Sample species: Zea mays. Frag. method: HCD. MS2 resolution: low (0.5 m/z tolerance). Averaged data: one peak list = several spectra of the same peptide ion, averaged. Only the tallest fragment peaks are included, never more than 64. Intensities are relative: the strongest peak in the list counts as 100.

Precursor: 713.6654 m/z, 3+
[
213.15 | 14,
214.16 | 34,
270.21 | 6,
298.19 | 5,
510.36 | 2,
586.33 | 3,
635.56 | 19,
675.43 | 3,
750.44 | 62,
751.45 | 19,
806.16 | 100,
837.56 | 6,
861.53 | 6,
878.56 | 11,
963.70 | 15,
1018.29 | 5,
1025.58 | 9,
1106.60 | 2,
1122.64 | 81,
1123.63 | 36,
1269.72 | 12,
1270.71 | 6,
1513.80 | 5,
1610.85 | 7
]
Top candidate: NVEWPDEFPFKPEDFSR (99%)
Mods: none
Intensity explained: 90%
Bonds covered: 8 of 16
Order taken from the database: N1-V2, E3-W4, D6-E7, P12-R17
Interpreted peaks:
214.16	b2
635.56	y10^2+
750.44	y6
751.45	y6 M+1
806.16	y13^2+
861.53	y7-17
878.56	y7
963.70	y15^2+
1025.58	y8
1122.64	y9
1123.63	y9 M+1
1269.72	y10
1270.71	y10 M+1
1513.80	y12
1610.85	y13